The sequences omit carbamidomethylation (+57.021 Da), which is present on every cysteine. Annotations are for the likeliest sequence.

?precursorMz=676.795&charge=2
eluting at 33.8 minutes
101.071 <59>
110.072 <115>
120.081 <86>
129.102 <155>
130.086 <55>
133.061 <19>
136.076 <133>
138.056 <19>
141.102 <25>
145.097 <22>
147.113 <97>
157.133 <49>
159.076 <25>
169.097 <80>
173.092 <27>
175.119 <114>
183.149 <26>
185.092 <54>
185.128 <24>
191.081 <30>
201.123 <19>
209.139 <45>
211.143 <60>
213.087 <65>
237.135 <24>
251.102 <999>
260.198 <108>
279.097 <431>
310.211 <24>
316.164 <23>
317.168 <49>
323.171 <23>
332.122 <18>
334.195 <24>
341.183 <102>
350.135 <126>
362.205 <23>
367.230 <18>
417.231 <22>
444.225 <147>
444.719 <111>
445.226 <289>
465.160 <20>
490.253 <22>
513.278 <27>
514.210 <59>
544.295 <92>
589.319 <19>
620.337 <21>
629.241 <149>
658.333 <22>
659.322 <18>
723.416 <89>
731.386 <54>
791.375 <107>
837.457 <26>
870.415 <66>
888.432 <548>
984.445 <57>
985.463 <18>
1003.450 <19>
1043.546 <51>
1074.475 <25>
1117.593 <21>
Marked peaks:
- y1-H2O, 129.102
- y1-NH3, 130.086
- imm. Y, 136.076
- y1, 147.113
- internal-DP-CO, 185.092
- internal-DP, 213.087
- a2, 251.102
- y2, 260.198
- b2, 279.097
- b3-H2O, 332.122
- b3, 350.135
- y8^2, 444.719
- b4, 465.160
- y4, 490.253
- y5, 589.319
- internal-PDSVDD, 629.241
- y6-H2O, 658.333
- y6-NH3, 659.322
- y7, 791.375
- y8-H2O, 870.415
- y8, 888.432
- y9, 1003.450
Putative peptide: DYADPDSVDDIK
How sure: 99%
Modifications: none
Chemical formula: C57H85N13O25
Calculated monoisotopic mass: 1351.5780 Da
Precursor neutral mass: 1351.575 Da
Residues the ladder does not order: D1-Y2, D6-S7

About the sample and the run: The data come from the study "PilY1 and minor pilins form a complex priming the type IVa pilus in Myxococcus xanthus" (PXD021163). The material is from Myxococcus xanthus DK 1622. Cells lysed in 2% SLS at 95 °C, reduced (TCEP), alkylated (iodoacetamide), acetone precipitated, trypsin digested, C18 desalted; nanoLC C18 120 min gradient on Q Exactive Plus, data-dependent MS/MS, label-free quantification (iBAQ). Experimental condition: strain: DK1622 derivative. The proteins had been digested by trypsin.